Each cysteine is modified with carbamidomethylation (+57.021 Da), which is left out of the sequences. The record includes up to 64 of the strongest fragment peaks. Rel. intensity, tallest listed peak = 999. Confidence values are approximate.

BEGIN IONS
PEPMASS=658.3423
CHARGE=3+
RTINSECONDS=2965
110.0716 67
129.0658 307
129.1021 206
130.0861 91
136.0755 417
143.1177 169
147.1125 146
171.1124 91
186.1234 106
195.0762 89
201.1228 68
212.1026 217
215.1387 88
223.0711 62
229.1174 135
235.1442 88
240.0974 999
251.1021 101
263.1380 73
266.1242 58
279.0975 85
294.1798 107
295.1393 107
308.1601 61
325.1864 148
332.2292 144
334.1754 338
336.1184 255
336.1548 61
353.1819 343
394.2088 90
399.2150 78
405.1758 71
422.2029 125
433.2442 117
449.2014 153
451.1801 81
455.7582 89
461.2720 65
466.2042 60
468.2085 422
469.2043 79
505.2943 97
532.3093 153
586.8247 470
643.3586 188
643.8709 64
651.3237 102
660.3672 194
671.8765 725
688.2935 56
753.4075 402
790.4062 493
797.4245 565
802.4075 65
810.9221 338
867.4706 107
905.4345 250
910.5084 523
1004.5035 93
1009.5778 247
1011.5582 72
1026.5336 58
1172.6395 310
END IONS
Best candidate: [Gln->pyro-Glu]-QQLDYGIYVIHQAEGKK
Reliability: near certain
PTMs: cyclisation to pyroglutamate on the N-terminus
Chemical formula: C90H137N23O27
Source protein: Beta-1,4-galactosyltransferase 4 (B4GALT4, O60513)
Residues: 151-167
Assigned peaks: 147.1125 (y1) | 332.2292 (y3) | 461.2720 (y4) | 532.3093 (y5) | 660.3672 (y6) | 797.4245 (y7) | 399.2150 (y7 2+) | 910.5084 (y8) | 455.7582 (y8 2+) | 1009.5778 (y9) | 505.2943 (y9 2+) | 1172.6395 (y10) | 586.8247 (y10 2+) | 671.8765 (y12 2+) | 753.4075 (y13 2+) | 810.9221 (y14 2+) | 867.4706 (y15 2+) | 240.0974 (b2) | 353.1819 (b3) | 468.2085 (b4) | 688.2935 (b6) | 129.1021 (y1-H2O) | 130.0861 (y1-NH3) | 802.4075 (y14-NH3 2+) | 223.0711 (b2-NH3) | 336.1548 (b3-NH3) | 451.1801 (b4-NH3) | 905.4345 (b16-NH3 2+) | 212.1026 (a2) | 325.1864 (a3) | 143.1177 (int GI-CO) | 171.1124 (int GI) | 186.1234 (int GK) | 201.1228 (int LD-CO) | 229.1174 (int LD) | 235.1442 (int YV-CO) | 251.1021 (int DY-CO) | 263.1380 (int YV) | 266.1242 (int HQ) | 279.0975 (int DY) | 334.1754 (int YGI) | 336.1184 (int DYG) | 433.2442 (int GIYV) | 449.2014 (int LDYG) | 466.2042 (int HQAE) | 110.0716 (imm H) | 136.0755 (imm Y)

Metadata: The sample was sourced from Homo sapiens. enzyme=trypsin. Peptide fragmentation: HCD.